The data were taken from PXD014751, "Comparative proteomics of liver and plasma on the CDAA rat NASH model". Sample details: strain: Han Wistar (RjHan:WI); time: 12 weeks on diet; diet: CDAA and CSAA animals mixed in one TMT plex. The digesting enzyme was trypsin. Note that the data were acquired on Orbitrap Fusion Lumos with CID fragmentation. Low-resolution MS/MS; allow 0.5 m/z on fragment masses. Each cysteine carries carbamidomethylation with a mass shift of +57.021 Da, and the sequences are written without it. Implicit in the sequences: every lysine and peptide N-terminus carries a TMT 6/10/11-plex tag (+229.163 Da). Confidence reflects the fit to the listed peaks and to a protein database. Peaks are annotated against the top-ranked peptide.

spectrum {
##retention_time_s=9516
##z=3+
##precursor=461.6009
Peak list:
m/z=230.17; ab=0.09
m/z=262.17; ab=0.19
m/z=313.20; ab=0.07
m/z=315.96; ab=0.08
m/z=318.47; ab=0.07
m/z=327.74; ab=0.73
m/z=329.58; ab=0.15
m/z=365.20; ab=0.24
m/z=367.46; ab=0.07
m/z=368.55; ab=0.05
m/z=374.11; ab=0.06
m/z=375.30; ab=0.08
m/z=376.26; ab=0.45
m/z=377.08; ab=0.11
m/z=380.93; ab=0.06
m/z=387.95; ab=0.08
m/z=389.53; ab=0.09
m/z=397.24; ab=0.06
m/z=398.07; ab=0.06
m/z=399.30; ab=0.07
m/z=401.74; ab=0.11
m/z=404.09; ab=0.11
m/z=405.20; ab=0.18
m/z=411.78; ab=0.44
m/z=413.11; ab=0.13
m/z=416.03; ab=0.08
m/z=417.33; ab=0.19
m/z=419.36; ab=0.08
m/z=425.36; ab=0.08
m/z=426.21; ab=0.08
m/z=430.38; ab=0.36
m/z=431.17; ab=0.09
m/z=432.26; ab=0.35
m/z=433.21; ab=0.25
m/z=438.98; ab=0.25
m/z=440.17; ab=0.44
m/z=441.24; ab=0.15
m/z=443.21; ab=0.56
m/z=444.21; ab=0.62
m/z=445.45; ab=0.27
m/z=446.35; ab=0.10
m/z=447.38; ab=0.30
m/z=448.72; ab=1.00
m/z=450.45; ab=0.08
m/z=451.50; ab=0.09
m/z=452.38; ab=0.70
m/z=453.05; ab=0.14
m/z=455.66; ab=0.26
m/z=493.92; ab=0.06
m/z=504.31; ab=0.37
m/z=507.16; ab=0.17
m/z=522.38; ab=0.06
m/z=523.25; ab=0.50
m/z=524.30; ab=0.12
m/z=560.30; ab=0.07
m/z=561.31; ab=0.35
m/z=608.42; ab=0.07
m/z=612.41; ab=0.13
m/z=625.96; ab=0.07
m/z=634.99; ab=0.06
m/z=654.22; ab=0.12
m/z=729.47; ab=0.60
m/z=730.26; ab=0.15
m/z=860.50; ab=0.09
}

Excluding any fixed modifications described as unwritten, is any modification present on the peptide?
Yes (oxidation on M7).

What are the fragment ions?
y2++ 262.17
y3++ 327.74
b5++ 365.20
y1+ 376.26
y1+ iso1 377.08
y5++ 411.78
precursor-H2O+++ 455.66
b7++ 504.31
y2+ 523.25
y2+ iso1 524.30
b3+ 561.31
y3+ 654.22
b5+ 729.47
b6+ 860.50

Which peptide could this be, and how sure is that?
AFLPAMM[Oxidation]K (confidence 95%)

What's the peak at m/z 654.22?
mz=654.22; ion=y3+; description=the last 3 residues (MMK), charge 1+